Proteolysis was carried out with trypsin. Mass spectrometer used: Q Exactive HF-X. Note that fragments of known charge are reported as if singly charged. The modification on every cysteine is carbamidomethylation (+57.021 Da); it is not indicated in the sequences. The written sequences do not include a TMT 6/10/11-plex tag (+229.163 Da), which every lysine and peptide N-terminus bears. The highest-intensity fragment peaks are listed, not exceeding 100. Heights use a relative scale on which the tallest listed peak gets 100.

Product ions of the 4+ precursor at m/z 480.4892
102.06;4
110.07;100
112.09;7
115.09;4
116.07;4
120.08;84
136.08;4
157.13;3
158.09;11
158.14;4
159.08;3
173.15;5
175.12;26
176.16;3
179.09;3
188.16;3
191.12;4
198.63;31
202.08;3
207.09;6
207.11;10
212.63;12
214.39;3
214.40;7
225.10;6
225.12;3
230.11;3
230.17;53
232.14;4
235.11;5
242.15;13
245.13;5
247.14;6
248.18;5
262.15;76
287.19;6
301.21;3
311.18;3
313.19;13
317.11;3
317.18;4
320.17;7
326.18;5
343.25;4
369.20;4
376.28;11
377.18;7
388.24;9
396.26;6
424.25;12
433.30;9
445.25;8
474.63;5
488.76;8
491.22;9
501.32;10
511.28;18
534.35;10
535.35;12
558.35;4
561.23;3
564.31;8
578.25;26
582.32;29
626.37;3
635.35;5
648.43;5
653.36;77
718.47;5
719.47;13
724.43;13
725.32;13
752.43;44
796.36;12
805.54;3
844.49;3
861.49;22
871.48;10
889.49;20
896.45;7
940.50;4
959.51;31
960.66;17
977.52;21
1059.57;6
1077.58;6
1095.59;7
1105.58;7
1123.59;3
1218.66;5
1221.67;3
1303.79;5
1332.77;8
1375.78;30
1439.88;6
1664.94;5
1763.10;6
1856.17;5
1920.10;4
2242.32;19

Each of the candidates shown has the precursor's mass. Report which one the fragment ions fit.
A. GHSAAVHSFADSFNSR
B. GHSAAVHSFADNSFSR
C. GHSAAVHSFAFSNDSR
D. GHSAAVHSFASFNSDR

C, that is, GHSAAVHSFAFSNDSR.

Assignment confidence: 99%
Fragment matches:
| m/z | ion |
|---|---|
| 110.07 | imm H |
| 112.09 | imm R-NH3 |
| 120.08 | imm F |
| 158.09 | y1-NH3+ |
| 159.08 | SA internal |
| 175.12 | y1+ |
| 202.08 | SN internal |
| 207.09 | HS-H2O internal |
| 207.11 | SF-CO internal |
| 212.63 | b2++ |
| 225.10 | HS internal |
| 230.11 | SAA internal |
| 230.17 | whole tag |
| 235.11 | SF internal |
| 242.15 | AAV internal |
| 245.13 | y2-NH3+ |
| 247.14 | b3-H2O++ |
| 262.15 | y2+ |
| 287.19 | b1+ |
| 317.11 | SND internal |
| 326.18 | b8+++ |
| 377.18 | y3+ |
| 396.26 | a2+ |
| 424.25 | b2+ |
| 445.25 | b7++ |
| 488.76 | b8++ |
| 491.22 | y4+ |
| 511.28 | b3+ |
| 561.23 | y5-NH3+ |
| 564.31 | b4-H2O+ |
| 578.25 | y5+ |
| 582.32 | b4+ |
| 635.35 | b5-H2O+ |
| 653.36 | b5+ |
| 724.43 | a6+ |
| 725.32 | y6+ |
| 752.43 | b6+ |
| 796.36 | y7+ |
| 861.49 | a7+ |
| 871.48 | b7-H2O+ |
| 889.49 | b7+ |
| 1095.59 | a9+ |
| 1105.58 | b9-H2O+ |
| 1123.59 | b9+ |